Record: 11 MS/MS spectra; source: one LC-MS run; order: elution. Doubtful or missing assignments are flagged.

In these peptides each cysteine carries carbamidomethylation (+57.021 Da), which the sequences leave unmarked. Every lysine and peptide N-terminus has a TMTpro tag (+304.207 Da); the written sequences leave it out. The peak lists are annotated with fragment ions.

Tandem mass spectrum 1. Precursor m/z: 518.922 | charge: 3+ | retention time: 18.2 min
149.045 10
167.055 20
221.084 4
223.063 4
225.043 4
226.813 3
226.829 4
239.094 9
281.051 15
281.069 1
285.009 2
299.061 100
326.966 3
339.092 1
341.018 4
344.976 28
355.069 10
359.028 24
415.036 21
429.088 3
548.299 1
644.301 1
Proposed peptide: no reliable match

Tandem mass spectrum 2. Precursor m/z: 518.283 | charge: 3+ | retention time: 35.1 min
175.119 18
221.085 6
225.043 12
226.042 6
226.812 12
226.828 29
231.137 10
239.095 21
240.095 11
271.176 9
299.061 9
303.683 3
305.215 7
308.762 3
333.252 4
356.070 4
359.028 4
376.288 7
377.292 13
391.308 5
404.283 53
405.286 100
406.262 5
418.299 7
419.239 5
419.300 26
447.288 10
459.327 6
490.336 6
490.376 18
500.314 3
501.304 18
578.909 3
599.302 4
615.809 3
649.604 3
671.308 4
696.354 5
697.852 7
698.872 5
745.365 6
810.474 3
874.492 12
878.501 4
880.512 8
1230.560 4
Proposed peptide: unassigned

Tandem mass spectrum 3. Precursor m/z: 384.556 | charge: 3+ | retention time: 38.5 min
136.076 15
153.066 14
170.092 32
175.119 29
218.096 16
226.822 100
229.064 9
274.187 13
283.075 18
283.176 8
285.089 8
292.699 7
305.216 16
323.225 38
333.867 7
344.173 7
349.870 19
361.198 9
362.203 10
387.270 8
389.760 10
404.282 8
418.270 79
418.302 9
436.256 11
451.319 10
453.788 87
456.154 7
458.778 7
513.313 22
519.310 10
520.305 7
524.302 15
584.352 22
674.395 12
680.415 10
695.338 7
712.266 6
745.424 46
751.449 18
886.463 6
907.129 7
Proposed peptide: unknown

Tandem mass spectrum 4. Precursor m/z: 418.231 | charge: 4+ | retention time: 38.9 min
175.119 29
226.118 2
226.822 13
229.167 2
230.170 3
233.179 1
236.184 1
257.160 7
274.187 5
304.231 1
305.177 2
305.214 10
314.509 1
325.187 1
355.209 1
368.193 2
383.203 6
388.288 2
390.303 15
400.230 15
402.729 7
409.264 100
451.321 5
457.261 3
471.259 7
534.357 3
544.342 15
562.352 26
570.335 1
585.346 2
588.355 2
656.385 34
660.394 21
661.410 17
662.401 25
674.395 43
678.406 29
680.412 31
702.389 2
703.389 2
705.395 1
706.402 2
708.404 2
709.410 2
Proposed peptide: unassigned

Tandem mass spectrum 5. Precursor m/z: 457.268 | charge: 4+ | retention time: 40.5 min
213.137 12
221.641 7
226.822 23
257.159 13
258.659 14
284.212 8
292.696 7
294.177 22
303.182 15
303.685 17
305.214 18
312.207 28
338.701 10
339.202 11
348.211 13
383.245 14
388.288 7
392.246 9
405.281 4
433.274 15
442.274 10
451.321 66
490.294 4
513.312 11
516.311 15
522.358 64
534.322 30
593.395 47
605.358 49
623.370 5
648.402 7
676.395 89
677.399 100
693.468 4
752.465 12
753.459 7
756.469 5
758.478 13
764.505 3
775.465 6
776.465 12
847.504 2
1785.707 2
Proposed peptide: unassigned

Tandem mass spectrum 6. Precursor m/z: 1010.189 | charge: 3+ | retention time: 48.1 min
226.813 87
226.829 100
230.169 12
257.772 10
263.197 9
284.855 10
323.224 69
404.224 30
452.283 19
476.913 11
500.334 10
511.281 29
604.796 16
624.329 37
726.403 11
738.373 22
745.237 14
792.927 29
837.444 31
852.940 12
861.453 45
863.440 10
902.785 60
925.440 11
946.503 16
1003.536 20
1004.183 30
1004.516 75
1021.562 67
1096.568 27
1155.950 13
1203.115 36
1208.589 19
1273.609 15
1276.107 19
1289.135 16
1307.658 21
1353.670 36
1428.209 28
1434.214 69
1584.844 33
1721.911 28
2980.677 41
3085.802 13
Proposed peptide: none found

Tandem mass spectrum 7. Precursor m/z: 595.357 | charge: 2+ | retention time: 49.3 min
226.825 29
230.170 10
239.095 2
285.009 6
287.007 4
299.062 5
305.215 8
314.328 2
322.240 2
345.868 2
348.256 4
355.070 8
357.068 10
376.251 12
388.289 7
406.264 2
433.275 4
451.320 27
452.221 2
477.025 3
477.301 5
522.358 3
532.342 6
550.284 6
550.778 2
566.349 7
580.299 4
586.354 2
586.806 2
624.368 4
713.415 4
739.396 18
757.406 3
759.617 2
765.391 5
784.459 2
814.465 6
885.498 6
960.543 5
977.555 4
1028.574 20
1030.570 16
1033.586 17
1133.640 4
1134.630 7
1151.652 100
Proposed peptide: not identified

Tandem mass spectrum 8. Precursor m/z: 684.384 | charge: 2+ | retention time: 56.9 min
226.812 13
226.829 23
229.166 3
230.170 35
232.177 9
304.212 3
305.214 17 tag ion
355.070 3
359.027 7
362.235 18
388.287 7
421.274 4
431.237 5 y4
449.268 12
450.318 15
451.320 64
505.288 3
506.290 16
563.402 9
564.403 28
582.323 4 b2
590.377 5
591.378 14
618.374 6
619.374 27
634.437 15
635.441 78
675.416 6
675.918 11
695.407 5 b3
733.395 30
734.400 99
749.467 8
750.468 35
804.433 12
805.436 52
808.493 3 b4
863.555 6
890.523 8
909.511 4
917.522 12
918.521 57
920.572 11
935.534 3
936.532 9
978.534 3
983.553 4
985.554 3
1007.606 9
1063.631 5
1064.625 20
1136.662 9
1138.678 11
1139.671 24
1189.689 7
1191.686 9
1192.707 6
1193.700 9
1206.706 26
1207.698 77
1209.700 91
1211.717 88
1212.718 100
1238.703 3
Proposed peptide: NYLIEAANR
Certainty: 0.35

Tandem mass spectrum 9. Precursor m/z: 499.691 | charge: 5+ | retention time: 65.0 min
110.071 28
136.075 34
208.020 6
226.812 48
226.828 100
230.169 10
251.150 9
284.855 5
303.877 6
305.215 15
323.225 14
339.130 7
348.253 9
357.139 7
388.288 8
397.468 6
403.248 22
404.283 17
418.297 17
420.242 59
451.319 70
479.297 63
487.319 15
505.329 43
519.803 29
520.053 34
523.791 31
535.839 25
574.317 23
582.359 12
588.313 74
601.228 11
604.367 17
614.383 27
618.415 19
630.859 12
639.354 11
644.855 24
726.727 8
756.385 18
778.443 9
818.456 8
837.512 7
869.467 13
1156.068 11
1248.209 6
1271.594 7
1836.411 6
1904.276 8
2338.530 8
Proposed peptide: not identified

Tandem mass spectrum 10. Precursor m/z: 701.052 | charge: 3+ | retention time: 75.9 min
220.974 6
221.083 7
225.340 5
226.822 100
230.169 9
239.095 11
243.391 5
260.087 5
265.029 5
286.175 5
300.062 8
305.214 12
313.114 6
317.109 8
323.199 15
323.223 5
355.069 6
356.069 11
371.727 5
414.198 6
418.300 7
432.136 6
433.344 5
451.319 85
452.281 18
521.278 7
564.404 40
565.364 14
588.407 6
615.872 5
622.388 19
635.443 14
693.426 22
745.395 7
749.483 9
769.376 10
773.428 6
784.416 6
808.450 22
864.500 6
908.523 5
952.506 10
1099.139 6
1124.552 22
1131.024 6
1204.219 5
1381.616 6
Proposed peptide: no reliable match

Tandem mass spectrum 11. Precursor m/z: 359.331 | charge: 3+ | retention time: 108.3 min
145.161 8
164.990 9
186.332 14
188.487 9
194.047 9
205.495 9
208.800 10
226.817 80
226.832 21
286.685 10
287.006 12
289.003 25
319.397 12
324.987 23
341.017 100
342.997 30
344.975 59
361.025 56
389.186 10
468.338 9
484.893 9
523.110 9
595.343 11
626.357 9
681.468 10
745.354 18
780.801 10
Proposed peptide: unknown

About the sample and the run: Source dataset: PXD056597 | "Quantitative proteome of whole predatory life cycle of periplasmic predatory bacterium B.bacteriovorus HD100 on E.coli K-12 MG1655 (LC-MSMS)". The biological source of the sample is Bdellovibrio bacteriovorus HD100. The sample was digested using trypsin. The experiment used Orbitrap Fusion Lumos as its mass spectrometer.